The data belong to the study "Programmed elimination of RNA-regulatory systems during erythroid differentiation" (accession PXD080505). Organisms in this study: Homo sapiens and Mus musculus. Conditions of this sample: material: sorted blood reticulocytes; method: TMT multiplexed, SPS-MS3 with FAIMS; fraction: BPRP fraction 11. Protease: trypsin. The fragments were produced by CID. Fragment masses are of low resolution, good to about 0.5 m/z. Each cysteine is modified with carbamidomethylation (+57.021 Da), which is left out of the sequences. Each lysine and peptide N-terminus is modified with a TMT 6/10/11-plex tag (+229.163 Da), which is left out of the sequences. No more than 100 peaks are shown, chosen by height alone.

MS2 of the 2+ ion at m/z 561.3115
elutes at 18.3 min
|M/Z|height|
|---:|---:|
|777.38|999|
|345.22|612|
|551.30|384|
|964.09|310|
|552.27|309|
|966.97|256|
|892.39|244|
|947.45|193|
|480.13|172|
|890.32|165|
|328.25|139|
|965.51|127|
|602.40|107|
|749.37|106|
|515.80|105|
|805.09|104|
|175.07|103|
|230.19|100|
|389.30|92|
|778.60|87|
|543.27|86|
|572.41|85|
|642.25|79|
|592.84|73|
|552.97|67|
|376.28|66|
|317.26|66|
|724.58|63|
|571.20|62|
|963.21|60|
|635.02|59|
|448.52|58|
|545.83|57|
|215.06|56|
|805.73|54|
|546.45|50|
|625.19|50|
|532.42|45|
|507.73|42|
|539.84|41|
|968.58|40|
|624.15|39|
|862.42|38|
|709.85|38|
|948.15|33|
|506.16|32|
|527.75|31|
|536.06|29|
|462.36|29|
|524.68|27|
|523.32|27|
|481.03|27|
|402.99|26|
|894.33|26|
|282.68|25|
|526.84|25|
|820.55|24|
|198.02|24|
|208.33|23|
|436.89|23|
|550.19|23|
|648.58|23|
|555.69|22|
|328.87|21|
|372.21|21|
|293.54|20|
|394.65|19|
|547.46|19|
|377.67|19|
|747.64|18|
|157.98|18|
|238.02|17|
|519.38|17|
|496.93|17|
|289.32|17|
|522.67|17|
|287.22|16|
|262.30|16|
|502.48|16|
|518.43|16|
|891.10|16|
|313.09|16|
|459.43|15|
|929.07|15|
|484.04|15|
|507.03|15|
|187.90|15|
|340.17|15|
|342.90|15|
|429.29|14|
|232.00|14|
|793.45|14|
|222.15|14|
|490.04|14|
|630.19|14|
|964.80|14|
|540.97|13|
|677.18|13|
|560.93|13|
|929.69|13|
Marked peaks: y(1) 175.07, y(2)-NH3 215.06, b(1) 317.26, y(3) 345.22, b(2) 480.13, b(2) isotope 481.03, a(3) 523.32, b(3) 551.30, y(5) 571.20, y(6) 642.25, a(5) 749.37, b(5) 777.38, a(6) 862.42, b(6) 890.32, b(7) 947.45
Leading candidate: SYAPELGR, probable
Modified residues: only the fixed ones
Molecular formula: C47[13C]4H81N12[15N]O15
Calculated mass: 1120.6080 Da
Error: +0.4 ppm
Intensity explained: 43%
Cleavages seen: 6 of 7
Order taken from the database: P4-E5